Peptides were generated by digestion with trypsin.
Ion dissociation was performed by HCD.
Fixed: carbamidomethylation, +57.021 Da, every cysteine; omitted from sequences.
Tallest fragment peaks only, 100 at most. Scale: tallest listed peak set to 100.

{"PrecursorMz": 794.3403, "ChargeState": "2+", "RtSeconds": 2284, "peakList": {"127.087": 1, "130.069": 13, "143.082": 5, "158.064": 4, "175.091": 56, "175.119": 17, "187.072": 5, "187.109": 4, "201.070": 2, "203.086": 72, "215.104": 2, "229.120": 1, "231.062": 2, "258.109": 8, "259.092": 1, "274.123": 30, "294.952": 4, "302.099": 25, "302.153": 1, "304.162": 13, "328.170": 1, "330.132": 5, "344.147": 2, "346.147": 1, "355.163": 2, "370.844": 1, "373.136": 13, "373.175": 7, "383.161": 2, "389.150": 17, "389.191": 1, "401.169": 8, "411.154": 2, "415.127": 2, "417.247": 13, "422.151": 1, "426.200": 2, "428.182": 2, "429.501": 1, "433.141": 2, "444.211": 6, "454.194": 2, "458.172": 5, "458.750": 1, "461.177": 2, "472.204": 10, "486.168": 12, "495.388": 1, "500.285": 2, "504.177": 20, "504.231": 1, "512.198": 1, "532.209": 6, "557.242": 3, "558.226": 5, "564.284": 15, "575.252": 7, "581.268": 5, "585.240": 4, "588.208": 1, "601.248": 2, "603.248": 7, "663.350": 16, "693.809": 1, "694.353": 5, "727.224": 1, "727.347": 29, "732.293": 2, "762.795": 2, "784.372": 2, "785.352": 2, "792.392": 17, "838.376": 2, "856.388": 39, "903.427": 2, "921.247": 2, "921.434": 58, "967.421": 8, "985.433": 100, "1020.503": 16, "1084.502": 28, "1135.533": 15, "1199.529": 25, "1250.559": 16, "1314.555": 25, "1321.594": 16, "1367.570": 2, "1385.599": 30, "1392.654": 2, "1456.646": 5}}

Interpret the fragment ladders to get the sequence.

Converting the precursor at m/z 794.3403 (2+) to neutral mass gives 1586.666 Da.

We read the y series from the C-terminus, starting from water plus a proton (19.018):
y1 175.119: +156.101 = R
y2 304.162: +129.043 = E
y3 417.247: +113.085 = L/I
y4 564.284: +147.037 = M(+15.99)
y5 727.347: +163.063 = Y
y6 856.388: +129.041 = E
y7 985.433: +129.045 = E
y8 1084.502: +99.069 = V
y9 1199.529: +115.027 = D
y10 1314.555: +115.026 = D
y11 1385.599: +71.044 = A
Remaining mass between the last y ion and MH+: 202.07 = possibly A + M, or D + S

b ladder, starting at 1.007 for a proton, read from the N-terminus:
b2 203.086: +202.079 = possibly A + M, or D + S, or T + T
b3 274.123: +71.037 = A
b4 389.150: +115.027 = D
b5 504.177: +115.027 = D
b6 603.248: +99.071 = V
b7 732.293: +129.045 = E

Sequence with mass gaps: (202.079 Da)ADDVEEYM[Oxidation]LER. L is written for L/I.

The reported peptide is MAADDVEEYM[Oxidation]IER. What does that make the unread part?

- MA: calculated 202.078, observed 202.079
Calculated mass 1586.659 Da; observed 1586.666 Da.

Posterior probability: 99%
Peak labels: {"143.082": "int. AA", "175.091": "a2", "175.119": "y1", "187.072": "int. AD", "187.109": "int. DV-28", "203.086": "b2", "215.104": "int. DV", "229.120": "int. VE", "231.062": "int. DD", "258.109": "int. AAD", "259.092": "int. EE", "274.123": "b3", "302.099": "int. ADD", "304.162": "y2", "330.132": "int. DDV", "344.147": "int. DVE", "373.136": "int. AADD", "389.150": "b4", "401.169": "int. ADDV", "417.247": "y3", "486.168": "b5-18", "500.285": "y4-64", "504.177": "b5", "564.284": "y4", "575.252": "a6", "585.240": "b6-18", "603.248": "b6", "663.350": "y5-64", "727.347": "y5", "732.293": "b7", "792.392": "y6-64", "838.376": "y6-18", "856.388": "y6", "921.434": "y7-64", "967.421": "y7-18", "985.433": "y7", "1020.503": "y8-64", "1084.502": "y8", "1135.533": "y9-64", "1199.529": "y9", "1250.559": "y10-64", "1314.555": "y10", "1321.594": "y11-64", "1385.599": "y11"}